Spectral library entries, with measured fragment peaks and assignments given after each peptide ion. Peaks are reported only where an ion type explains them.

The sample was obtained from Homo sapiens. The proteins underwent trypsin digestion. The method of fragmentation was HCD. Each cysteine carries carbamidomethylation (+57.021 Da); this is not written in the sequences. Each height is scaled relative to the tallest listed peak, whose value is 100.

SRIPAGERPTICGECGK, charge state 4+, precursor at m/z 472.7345
130.087 6 y1-NH3
133.043 35 imm. C(cam)
147.112 16 y1
186.124 5 y2-H2O
204.134 6 y2
227.642 7 b4 2+
355.633 16 y6 2+
357.224 37 b3
364.164 25 y3
493.208 5 y4
524.289 34 b10-H2O 2+
533.293 100 b10 2+
550.229 66 y5
581.326 7 b11-NH3 2+
589.837 65 b11 2+
682.308 44 y12 2+
710.259 47 y6
717.824 6 y13 2+
ID confidence: confident

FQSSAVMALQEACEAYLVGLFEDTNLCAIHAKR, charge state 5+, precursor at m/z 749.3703
101.071 16 imm. Q
102.055 15 imm. E
104.053 31 imm. M
110.071 6 imm. H
120.081 90 imm. F
133.043 7 imm. C(cam)
136.076 79 imm. Y
143.118 12 AV-CO internal
171.113 8 AV internal
175.119 25 y1
232.075 7 AC internal
242.149 20 LQ internal
249.123 6 FE-CO internal
258.108 12 QE internal
270.181 8 LVG internal
276.134 19 b2
277.119 7 FE internal
290.080 12 CE internal
303.213 7 y2
329.145 6 QEA internal
345.176 6 SSAV internal
361.117 19 EAC internal
374.250 15 y3
511.310 20 y4
592.319 11 y10 2+
602.292 6 b6-H2O
620.303 23 b6
649.834 23 y11 2+
695.429 8 y6
714.355 31 y12 2+
733.332 6 b7-H2O
751.341 18 b7
787.890 65 y13 2+
822.378 29 b8
844.431 15 y14 2+
844.933 17 y14 2+ M+1
855.461 16 y7
863.937 6 y15-H2O 2+
864.436 9 y15-NH3 2+
872.942 100 y15 2+
922.477 46 y16 2+
935.459 8 b9
979.018 15 y17 2+
1060.546 13 y18 2+
1096.066 7 y19 2+
ID confidence: probable

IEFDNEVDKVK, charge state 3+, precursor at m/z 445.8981
102.055 36 imm. E
120.081 100 imm. F
129.102 53 y1-H2O
130.086 21 y1-NH3
147.113 35 y1
215.139 42 a2
228.170 5 y2-H2O
230.077 8 DN internal
235.107 11 FD-CO internal
243.134 27 b2
244.093 8 NE internal
244.130 26 DK internal
246.181 27 y2
263.102 11 FD internal
343.197 20 VDK internal
359.119 7 DNE internal
374.276 14 y3
377.146 9 FDN internal
442.267 5 VDKV internal
471.295 5 y4-H2O
489.302 53 y4
505.227 4 b4
547.281 5 y9 2+
588.371 20 y5
699.404 4 y6-H2O
717.414 6 y6
831.459 10 y7
929.463 4 y8-NH3
946.485 11 y8
ID confidence: confident

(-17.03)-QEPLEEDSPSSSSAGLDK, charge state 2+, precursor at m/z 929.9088
102.056 36 imm. E
129.103 79 y1-H2O
147.113 24 y1
183.150 39 PL-CO internal
211.144 35 PL internal
217.082 14 ED-CO internal
227.103 16 EP internal
231.098 13 EE-CO internal
241.082 28 b2
245.078 20 ED internal
259.093 38 EE internal
262.140 27 y2
338.135 85 b3
340.187 94 EPL internal
423.224 32 a4
432.246 27 y4
451.220 36 b4
469.231 35 EPLE internal
503.282 17 y5
580.264 17 b5
584.258 36 PLEED internal
590.318 18 y6
671.288 15 PLEEDS internal
677.346 15 y7
764.379 14 y8
800.867 20 y16-H2O 2+
809.875 34 y16 2+
851.414 13 y9
948.464 100 y10
1035.496 54 y11
1150.518 58 y12
1279.564 52 y13
1390.607 10 y14-H2O
1408.611 17 y14
ID confidence: probable